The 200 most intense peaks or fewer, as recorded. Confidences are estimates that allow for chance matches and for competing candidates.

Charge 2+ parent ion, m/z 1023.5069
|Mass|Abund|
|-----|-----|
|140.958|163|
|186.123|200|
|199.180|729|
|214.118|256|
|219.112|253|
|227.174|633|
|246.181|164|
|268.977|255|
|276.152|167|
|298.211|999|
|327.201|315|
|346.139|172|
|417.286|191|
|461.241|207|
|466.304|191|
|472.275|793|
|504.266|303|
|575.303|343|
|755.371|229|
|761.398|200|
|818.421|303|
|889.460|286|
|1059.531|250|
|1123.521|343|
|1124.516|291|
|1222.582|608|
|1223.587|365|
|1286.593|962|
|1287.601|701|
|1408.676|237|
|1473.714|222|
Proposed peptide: LIAFESVYSM(ox)AGSVADIEK
Match probability: 0.99
Share of listed intensity explained: 68%; Bond coverage: 10 of 18; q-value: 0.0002; Source protein: 5-aminolevulinate synthase, mitochondrial (HEM1, P09950); Protein positions: 248-266; Species: Saccharomyces cerevisiae; Neutral mass: 2044.999 Da
Assigned peaks: 276.152 y2, 504.266 y4, 575.303 y5, 761.398 y7, 818.421 y8, 889.460 y9, 1123.521 y11, 1286.593 y12, 227.174 b2, 298.211 b3, 1059.531 y11-64, 1222.582 y12-64, 199.180 a2, 219.112 AF internal, 1124.516 y11 M+1, 1223.587 y12-64 M+1, 1287.601 y12 M+1

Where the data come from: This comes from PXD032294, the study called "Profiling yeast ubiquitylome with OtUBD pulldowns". The sample under study is from Saccharomyces cerevisiae. Sample details: material: whole cell lysate, affinity pulldown eluate; medium: YPD; time: mid-exponential phase. Protease for the digest: trypsin. Spectrometer: Q Exactive.